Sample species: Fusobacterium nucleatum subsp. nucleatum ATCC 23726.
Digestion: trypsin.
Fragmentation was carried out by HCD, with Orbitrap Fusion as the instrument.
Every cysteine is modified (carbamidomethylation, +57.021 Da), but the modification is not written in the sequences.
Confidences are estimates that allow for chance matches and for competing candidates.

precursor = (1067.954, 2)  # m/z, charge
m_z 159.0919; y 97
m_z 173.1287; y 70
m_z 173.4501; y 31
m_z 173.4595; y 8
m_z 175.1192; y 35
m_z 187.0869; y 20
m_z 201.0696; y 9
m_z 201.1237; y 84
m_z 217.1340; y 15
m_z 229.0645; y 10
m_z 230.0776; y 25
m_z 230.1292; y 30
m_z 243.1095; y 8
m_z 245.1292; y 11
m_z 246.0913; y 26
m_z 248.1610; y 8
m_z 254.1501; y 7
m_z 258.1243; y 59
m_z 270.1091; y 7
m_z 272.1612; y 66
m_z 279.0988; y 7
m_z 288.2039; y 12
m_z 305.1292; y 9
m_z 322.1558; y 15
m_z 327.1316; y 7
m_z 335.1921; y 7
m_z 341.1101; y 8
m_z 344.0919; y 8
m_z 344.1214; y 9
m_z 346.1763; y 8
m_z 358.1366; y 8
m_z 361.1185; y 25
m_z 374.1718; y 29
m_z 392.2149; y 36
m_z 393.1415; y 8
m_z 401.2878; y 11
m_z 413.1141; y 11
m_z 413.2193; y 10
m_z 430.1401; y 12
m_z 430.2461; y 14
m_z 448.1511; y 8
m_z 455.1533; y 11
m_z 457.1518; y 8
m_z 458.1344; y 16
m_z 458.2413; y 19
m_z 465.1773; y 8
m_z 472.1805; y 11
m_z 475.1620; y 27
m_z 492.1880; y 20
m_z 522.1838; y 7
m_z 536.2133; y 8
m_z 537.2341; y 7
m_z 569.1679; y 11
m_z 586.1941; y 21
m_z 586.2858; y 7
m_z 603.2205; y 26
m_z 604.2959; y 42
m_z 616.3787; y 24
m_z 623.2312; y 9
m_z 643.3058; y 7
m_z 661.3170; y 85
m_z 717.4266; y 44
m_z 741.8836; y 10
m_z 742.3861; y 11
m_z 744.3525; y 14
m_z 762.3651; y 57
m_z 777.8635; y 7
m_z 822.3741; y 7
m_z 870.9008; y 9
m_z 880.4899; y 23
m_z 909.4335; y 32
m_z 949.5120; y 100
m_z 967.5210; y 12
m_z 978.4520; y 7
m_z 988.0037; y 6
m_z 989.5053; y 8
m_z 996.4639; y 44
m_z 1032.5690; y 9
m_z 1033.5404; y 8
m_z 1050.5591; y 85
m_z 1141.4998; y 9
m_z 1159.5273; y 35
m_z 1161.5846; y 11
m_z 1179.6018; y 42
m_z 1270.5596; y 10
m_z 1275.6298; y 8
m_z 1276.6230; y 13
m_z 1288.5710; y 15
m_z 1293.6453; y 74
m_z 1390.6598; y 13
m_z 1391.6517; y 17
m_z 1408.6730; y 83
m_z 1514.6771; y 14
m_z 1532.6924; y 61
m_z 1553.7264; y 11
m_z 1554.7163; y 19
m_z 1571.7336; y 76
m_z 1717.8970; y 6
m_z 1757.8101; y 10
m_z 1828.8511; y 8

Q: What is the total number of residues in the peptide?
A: 19 residues.

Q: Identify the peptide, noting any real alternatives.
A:
  MNDNQPFEYSFTGPDGSTK [0.99]

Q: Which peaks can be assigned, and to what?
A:
248.1610: y2 +TK
335.1921: y3 +S
392.2149: y4 +G
604.2959: y6 +PD
661.3170: y7 +G
762.3651: y8 +T
909.4335: y9 +F
996.4639: y10 +S
1159.5273: y11 +Y
1288.5710: y12 +E
1532.6924: y14 +PF
246.0913: b2 +MN
361.1185: b3 +D
475.1620: b4 +N
603.2205: b5 +Q
586.2858: y6-H2O
643.3058: y7-H2O
744.3525: y8-H2O
978.4520: y10-H2O
1270.5596: y12-H2O
1514.6771: y14-H2O
822.3741: y15-NH3^2
229.0645: b2-NH3
344.0919: b3-NH3
457.1518: b4-H2O
458.1344: b4-NH3
586.1941: b5-NH3
270.1091: int. GPD
327.1316: int. GPDG
344.1214: int. NDN
358.1366: int. DNQ
374.1718: int. PFE
472.1805: int. NDNQ
537.2341: int. PFEY

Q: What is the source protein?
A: Alpha-2-macroglobulin family protein (HMPREF0397_0223, D5RAI8), residues 409 to 427.

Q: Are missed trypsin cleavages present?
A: Zero.

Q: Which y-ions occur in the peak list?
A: y2, y3, y4, y6, y7, y8, y9, y10, y11, y12 and y14.

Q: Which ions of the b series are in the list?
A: b2, b3, b4 and b5.